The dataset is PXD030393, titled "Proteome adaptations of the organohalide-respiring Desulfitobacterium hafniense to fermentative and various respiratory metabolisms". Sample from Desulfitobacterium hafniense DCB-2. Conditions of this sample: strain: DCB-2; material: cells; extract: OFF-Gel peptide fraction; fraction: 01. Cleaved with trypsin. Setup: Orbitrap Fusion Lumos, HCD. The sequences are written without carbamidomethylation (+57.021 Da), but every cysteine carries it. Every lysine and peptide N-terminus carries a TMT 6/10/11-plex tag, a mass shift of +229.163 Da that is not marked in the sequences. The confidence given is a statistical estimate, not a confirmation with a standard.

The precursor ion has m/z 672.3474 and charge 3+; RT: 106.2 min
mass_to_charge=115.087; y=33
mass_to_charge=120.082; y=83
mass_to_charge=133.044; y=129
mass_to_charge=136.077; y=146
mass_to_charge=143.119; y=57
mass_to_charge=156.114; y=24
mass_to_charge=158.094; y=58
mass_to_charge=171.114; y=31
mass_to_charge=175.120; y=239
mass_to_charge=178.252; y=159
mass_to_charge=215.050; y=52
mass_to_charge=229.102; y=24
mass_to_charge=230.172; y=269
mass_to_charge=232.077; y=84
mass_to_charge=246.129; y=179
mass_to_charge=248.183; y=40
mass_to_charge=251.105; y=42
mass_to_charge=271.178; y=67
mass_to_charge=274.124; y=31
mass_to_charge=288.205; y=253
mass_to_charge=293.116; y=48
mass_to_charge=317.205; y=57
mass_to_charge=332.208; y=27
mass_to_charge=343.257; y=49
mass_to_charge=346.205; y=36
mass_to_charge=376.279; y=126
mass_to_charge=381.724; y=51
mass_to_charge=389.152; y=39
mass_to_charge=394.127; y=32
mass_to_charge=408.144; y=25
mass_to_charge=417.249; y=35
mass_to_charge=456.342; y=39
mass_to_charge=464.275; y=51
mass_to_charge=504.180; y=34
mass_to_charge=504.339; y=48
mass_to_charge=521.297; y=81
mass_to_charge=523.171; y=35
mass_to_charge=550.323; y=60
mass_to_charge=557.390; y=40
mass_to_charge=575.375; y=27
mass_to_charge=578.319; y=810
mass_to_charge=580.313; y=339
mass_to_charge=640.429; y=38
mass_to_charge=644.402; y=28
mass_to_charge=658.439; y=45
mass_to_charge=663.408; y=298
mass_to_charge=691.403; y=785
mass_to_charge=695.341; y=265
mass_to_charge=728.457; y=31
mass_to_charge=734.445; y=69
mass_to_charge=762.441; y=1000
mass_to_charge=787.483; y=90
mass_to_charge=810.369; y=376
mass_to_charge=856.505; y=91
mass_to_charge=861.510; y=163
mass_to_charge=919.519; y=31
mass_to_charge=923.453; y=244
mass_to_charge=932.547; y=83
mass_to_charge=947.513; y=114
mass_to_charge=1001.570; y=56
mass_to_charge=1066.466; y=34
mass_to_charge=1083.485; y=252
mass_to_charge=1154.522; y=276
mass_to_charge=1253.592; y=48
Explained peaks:
175.120 → y1 +R
288.205 → y2 +L
417.249 → y3 +E
580.313 → y4 +Y
695.341 → y5 +D
810.369 → y6 +D
923.453 → y7 +I
1083.485 → y8 +C
1154.522 → y9 +A
1253.592 → y10 +V
317.205 → b1 +S
464.275 → b2 +F
521.297 → b3 +G
578.319 → b4 +G
691.403 → b5 +I
762.441 → b6 +A
861.510 → b7 +V
932.547 → b8 +A
158.094 → y1-NH3
271.178 → y2-NH3
1066.466 → y8-NH3
550.323 → a4
663.408 → a5
734.445 → a6
143.119 → int GI-CO
171.114 → int GI
232.077 → int AC
246.129 → int CI-CO
274.124 → int CI
293.116 → int YE
389.152 → int CID
394.127 → int DDY
408.144 → int DYE
504.180 → int CIDD
523.171 → int DDYE
120.082 → Imm-F
133.044 → Imm-C(cam)
136.077 → Imm-Y
230.172 → cleaved tag
Sequence: SFGGIAVACIDDYELR (confidence 0.99)
Modifications: only the fixed ones
Error: +8.5 ppm
Intensity explained: 84%
Residues the ladder does not order: none